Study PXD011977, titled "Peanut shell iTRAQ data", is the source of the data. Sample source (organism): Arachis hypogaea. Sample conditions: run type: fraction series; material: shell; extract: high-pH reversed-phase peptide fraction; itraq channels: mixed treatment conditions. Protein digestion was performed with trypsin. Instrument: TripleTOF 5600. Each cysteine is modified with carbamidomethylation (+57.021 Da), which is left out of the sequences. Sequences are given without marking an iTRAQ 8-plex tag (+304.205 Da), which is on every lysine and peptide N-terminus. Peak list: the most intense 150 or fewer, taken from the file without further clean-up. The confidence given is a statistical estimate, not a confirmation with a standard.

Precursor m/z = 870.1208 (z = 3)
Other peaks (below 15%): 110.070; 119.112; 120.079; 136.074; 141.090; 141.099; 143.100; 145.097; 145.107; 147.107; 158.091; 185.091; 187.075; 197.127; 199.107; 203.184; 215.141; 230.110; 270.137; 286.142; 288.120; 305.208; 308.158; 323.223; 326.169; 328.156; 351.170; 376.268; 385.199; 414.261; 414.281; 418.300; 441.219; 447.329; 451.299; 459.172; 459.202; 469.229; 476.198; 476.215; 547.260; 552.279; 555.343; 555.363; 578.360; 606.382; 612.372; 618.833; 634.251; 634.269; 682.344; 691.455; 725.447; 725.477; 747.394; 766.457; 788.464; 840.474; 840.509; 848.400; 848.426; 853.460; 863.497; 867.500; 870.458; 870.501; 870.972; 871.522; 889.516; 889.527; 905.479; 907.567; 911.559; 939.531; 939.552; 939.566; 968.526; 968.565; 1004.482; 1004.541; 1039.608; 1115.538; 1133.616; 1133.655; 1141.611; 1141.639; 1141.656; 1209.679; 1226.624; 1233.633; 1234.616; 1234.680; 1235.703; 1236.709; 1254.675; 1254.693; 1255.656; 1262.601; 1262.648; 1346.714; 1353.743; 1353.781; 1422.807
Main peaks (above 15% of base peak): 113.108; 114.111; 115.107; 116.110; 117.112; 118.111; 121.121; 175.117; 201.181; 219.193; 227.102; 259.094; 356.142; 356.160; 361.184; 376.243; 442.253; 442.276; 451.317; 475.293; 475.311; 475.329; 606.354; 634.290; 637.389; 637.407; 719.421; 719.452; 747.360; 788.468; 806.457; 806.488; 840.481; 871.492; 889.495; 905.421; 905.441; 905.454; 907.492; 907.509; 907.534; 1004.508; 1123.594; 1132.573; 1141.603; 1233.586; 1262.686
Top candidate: AVMISTPEEITQVGTISAN(deam)GER - very strong, 98%
PTMs: deamidation on N19 | Mass error: +1.4 ppm | Share of listed intensity explained: 37% | Bond coverage: 18 of 21 | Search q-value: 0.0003 | Precursor neutral mass: 2607.341 Da
Marked peaks:
y1: 175.117
y3: 361.184
y4: 476.215
y6: 634.269
y7: 747.360
y8: 848.400
y9: 905.441
y10: 1004.508
y11: 1132.573
y12: 1233.586
y13: 1346.714
b1: 376.243
b2: 475.311
b3: 606.354
b4: 719.452
b5: 806.488
b6: 907.534
b8: 1133.616
b9: 1262.648
y1-NH3: 158.091
y11-NH3: 1115.538
b5-H2O: 788.468
b6-H2O: 889.527
a2: 447.329
a3: 578.360
internal PEE: 356.142
internal PEEI: 469.229
reporter ion: 113.108
reporter ion: 114.111
reporter ion: 115.107
reporter ion: 116.110
reporter ion: 117.112
reporter ion: 118.111
reporter ion: 119.112
reporter ion: 121.121